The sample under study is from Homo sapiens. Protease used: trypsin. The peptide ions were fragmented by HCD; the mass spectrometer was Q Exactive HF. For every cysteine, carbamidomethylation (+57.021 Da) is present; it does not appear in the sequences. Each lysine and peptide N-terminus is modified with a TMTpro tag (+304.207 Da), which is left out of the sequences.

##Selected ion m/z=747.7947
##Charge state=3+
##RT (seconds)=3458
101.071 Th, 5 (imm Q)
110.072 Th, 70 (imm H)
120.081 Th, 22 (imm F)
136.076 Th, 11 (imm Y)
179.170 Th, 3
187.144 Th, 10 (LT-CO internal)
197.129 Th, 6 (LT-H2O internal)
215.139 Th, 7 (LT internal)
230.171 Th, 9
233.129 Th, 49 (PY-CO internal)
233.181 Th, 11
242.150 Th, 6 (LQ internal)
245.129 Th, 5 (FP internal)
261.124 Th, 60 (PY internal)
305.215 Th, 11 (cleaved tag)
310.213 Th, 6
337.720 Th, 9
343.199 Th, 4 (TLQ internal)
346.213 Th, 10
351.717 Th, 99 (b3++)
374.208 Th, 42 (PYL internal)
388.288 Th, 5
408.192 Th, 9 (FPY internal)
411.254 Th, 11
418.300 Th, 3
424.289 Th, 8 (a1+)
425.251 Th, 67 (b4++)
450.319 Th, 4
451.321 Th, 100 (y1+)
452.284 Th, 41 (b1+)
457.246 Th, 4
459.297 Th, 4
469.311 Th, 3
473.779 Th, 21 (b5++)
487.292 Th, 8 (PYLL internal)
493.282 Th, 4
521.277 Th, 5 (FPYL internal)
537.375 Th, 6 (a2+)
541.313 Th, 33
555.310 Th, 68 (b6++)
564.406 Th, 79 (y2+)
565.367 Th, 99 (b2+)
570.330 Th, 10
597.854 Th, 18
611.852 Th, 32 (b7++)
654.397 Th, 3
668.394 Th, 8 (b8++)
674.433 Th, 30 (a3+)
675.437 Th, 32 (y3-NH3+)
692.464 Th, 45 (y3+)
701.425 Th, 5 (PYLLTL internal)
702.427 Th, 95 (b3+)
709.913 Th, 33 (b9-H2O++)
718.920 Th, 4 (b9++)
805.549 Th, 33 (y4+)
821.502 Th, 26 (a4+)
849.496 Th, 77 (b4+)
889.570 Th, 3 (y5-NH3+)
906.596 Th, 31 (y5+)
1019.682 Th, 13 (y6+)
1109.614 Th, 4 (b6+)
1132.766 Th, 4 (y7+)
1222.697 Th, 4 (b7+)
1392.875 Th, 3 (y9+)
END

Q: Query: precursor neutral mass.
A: The value is 2240.362 Da, the product of (m/z − 1.00728) and 3.

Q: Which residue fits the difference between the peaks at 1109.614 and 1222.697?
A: The step is 113.083; leucine or isoleucine (L/I) has residue mass 113.084 and matches it.

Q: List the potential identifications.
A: FLHFPYLLTLQLK
Reliability: 0.99

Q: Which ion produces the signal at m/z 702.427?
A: That peak, m/z 702.427, is b3+: the first 3 residues (FLH), charge 1+.

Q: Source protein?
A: Ubiquitin carboxyl-terminal hydrolase 47 (USP47, Q96K76), residues 379 to 391.

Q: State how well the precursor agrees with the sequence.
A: With a calculated m/z of 747.7934, the error comes to +1.8 ppm.

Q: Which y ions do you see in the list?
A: y1, y2, y3, y4, y5, y6, y7 and y9.